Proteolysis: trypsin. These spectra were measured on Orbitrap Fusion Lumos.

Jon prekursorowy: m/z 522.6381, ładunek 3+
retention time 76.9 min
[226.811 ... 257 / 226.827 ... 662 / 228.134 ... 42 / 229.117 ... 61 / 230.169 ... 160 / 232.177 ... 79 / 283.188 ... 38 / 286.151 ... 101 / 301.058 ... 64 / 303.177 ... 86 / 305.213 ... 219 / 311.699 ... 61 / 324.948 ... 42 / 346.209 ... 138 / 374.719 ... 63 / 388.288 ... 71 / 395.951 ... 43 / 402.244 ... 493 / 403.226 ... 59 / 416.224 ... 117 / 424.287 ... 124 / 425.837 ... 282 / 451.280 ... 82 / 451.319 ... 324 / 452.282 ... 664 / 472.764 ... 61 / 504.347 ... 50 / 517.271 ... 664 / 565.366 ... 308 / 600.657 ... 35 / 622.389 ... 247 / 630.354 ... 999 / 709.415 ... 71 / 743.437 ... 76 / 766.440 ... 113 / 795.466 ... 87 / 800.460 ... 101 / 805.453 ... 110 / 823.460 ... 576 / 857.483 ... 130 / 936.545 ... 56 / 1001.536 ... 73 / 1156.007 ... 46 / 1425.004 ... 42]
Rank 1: [TMTpro]-FIGSGGILDVQR - 99%
Mods: a TMTpro tag on the N-terminus | Molecular formula: C64[13C]7H117N17[15N]2O20 | Theoretical neutral mass: 1564.8898 Da | Precursor mass error: +1.7 ppm | Intensity explained: 67% | Backbone bonds with an ion: 10 of 11 | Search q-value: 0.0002 | Neutral mass: 1564.892 Da | Order taken from the database: Q11-R12
Assignments: internal-VQ (228.13); internal-LD (229.12); y2-NH3 (286.15); y2 (303.18); intact tag (305.21); y3 (402.24); a1 (424.29); b1 (452.28); y9²⁺ (472.76); y4 (517.27); b2 (565.37); b3 (622.39); y5 (630.35); b4 (709.42); y6 (743.44); b5 (766.44); a6 (795.47); y7 (800.46); b6-H2O (805.45); b6 (823.46); y8 (857.48); b7 (936.55); y10 (1001.54)